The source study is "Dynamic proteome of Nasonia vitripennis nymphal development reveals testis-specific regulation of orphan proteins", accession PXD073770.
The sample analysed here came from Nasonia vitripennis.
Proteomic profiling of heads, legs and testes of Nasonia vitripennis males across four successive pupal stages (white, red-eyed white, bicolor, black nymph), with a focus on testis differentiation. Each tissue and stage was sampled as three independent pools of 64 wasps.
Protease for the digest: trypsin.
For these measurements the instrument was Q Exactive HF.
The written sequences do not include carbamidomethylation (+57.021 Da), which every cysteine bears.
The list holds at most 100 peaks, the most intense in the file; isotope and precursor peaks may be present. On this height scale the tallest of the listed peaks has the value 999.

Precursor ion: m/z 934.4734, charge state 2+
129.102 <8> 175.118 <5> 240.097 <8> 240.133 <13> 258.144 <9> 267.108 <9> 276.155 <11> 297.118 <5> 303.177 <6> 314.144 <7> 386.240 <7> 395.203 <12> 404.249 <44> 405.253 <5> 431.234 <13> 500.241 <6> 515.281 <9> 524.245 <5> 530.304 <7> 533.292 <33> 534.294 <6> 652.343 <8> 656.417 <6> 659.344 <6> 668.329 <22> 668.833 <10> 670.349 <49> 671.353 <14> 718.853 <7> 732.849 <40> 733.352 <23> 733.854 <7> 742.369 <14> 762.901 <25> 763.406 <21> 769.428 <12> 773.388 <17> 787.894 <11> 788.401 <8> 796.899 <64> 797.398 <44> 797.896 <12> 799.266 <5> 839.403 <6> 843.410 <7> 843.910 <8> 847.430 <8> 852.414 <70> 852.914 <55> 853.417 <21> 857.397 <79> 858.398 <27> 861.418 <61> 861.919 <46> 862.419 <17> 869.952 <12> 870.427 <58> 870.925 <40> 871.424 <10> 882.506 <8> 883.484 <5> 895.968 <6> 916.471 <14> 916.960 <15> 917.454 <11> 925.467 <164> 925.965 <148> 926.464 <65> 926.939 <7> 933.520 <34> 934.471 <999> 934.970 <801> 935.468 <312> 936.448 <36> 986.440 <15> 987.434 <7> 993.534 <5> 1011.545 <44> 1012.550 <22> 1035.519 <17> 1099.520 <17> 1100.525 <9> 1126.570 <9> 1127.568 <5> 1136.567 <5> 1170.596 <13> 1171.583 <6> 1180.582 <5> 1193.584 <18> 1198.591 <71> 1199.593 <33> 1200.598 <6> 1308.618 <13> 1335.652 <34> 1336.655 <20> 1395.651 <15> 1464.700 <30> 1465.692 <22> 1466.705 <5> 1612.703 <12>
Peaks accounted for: 276.155 y2 +EK, 404.249 y3 +K, 533.292 y4 +E, 670.349 y5 +H, 882.506 y7 +LV, 1011.545 y8 +E, 1126.570 y9 +D, 762.901 y12++ +RLE, 869.952 y14++ +VD, 500.241 b4, 742.369 b6 +LE, 857.397 b7 +D, 986.440 b8 +E, 1099.520 b9 +L, 1198.591 b10 +V, 1335.652 b11 +H, 668.329 b11++, 1464.700 b12 +E, 732.849 b12++, 796.899 b13++ +K, 861.418 b14++ +E, 129.102 y1-H2O, 258.144 y2-H2O, 386.240 y3-H2O, 515.281 y4-H2O, 652.343 y5-H2O, 993.534 y8-H2O, 1180.582 b10-H2O, 787.894 b13-H2O++, 852.414 b14-H2O++, 1170.596 a10, 925.467 parent-H2O++, 934.471 parent++, 267.108 int. HE, 395.203 int. HEK, 524.245 int. HEKE, 405.253 y3 M+1, 534.294 y4 M+1, 668.833 b11++ M+1, 671.353 y5 M+1, 733.352 b12++ M+1, 733.854 b12++ M+2, 763.406 y12++ M+1, 788.401 b13-H2O++ M+1, 797.398 b13++ M+1, 797.896 b13++ M+2, 852.914 b14-H2O++ M+1, 853.417 b14-H2O++ M+2, 858.398 b7 M+1, 861.919 b14++ M+1, 862.419 b14++ M+2, 925.965 parent-H2O++ M+1, 926.464 parent-H2O++ M+2, 934.970 parent++ M+1, 935.468 parent++ M+2, 1012.550 y8 M+1, 1100.525 b9 M+1, 1127.568 y9 M+1, 1199.593 b10 M+1, 1200.598 b10 M+2, 1336.655 b11 M+1, 1465.692 b12 M+1, 1466.705 b12 M+2
Peptide call: EVDRLEDELVHEKEK, secure, 99%
Calculated mass: 1866.9323 Da
Matched intensity: 89%
Backbone bonds with an ion: 12 of 14
Observed mass: 1866.932 Da
Residues the ladder does not order: V2-D3, L5-E6